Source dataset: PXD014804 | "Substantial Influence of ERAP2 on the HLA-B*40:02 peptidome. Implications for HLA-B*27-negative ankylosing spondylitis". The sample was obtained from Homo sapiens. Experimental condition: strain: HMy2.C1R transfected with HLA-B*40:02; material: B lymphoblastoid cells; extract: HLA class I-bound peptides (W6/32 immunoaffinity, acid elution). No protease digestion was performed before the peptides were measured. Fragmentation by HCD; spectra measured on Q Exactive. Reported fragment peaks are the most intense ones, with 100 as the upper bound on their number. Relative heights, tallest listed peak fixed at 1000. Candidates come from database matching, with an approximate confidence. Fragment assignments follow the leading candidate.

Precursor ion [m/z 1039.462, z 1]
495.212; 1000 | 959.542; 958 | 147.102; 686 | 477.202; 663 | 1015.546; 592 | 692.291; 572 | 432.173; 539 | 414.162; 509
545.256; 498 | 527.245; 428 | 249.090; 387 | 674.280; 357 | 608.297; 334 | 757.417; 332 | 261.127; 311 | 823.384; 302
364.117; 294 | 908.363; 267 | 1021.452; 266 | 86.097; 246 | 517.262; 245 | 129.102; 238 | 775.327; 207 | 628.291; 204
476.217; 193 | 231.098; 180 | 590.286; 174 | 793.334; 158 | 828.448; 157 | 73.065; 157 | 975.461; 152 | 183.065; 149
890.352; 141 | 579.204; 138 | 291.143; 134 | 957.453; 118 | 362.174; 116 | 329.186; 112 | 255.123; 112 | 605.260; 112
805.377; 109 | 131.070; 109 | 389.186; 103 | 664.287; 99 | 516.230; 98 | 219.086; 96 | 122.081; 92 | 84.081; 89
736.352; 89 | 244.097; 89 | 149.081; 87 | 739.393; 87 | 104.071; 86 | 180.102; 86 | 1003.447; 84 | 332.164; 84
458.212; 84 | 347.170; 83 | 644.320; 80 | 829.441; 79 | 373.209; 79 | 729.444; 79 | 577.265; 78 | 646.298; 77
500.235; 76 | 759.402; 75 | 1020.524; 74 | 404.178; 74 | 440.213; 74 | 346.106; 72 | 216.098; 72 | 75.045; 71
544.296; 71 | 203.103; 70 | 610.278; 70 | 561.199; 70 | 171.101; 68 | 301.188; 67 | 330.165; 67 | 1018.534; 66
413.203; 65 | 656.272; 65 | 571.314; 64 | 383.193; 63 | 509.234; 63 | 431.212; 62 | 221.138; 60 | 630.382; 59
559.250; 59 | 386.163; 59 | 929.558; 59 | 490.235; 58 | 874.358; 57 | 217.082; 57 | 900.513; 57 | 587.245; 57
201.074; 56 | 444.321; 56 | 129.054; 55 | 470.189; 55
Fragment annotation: y4 495.212; y5 608.297; y7 736.352; y8 823.384; b2 217.082; b5 432.173; b6 545.256; b7 692.291; b8 793.334; b9 908.363; y3-H2O 330.165; y4-CH4SO 431.212; y4-H2O 477.202; y5-CH4SO 544.296; y5-H2O 590.286; y8-H2O 805.377; b5-H2O 414.162; b6-H2O 527.245; b7-CH4SO 628.291; b7-H2O 674.280; b8-H2O 775.327; b9-H2O 890.352; a5 404.178; a6 517.262; precursor-CH4SO 975.461; precursor-H2O 1021.452; internal-SGA 216.098; internal-AIM[+15.9949] 332.164; internal-M[+15.9949]TD-H2O 346.106; internal-IM[+15.9949]T 362.174; internal-M[+15.9949]TD 364.117; internal-GAIM[+15.9949] 389.186; imm L/I 86.097
Assignment: SESGAIM[+15.9949]TDL, firm
PTMs: oxidation on M7; Molecular formula: C41H70N10O19S; Calculated mass: 1038.4539 Da; Source protein: Phosducin-like protein 3 (PDCL3, Q9H2J4); Protein positions: 199-208; Species: Homo sapiens